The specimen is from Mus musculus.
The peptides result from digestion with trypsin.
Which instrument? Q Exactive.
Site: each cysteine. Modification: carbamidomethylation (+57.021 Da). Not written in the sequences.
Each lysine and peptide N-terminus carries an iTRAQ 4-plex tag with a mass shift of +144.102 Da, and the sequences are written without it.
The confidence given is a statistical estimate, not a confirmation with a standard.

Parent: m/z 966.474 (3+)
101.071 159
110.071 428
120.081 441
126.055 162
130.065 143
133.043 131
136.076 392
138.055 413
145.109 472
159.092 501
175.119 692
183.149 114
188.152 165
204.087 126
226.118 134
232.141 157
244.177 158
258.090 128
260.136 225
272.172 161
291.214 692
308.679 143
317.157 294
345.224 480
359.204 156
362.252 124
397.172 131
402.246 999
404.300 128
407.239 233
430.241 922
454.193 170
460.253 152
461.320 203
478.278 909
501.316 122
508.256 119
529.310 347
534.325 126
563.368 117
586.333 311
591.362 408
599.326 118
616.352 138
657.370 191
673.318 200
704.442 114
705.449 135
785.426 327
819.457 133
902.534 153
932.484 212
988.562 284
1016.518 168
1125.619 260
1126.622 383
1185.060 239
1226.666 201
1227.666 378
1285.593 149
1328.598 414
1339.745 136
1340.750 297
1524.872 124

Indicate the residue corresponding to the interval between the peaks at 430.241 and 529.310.
The two peaks differ by 99.069; this matches valine (V), residue mass 99.068.

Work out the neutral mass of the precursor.
2896.400 Da, found by subtracting 1.00728 from the m/z and multiplying the difference by 3.

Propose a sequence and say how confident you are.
{"DGLVGAQFWSAYIPCQTQDRDAVR": 0.99}

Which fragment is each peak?
402.25 = a3, 430.24 = b3, 175.12 = y1, 159.09 = Imm-W, 345.22 = y3, 145.11 = intact tag, 120.08 = Imm-F, 1328.60 = y11-NH3, 136.08 = Imm-Y, 529.31 = b4, 785.43 = b7, 586.33 = b5, 317.16 = b2, 1185.06 = y20 2+, 260.14 = b1, 673.32 = y11 2+, 657.37 = b6, 101.07 = Imm-Q, 232.14 = a1, 460.25 = y4, 308.68 = y5 2+, 616.35 = y5, 133.04 = Imm-C(cam), 258.09 = int(PC), 501.32 = a4, 599.33 = y5-NH3

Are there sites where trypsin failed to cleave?
1 left uncut: after R20.